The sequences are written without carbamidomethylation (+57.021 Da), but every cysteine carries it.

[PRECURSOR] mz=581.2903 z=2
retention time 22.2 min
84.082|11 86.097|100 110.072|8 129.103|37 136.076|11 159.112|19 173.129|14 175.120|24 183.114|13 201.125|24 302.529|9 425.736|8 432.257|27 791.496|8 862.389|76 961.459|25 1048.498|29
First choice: ISVGEEDSVAR (high, 99%)
Mods: none; Molecular formula: C47H80N14O20; Calculated mass: 1160.5673 Da; Matched intensity: 75%; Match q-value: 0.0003; Observed mass: 1160.566 Da; Order taken from the database: G4-D7, S8-A10
Fragment assignments: immonium L/I (86.097), a(2)+ (173.129), y(1)+ (175.120), b(2)-H2O+ (183.114), b(2)+ (201.125), y(4)+ (432.257), y(8)+ (862.389), y(9)+ (961.459), y(10)+ (1048.498)

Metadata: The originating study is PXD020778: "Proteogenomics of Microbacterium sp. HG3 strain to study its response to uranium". Sample species: Microbacterium sp. Recorded for this sample: strain: HG3. Protein cleavage by trypsin. Measured on Q Exactive HF.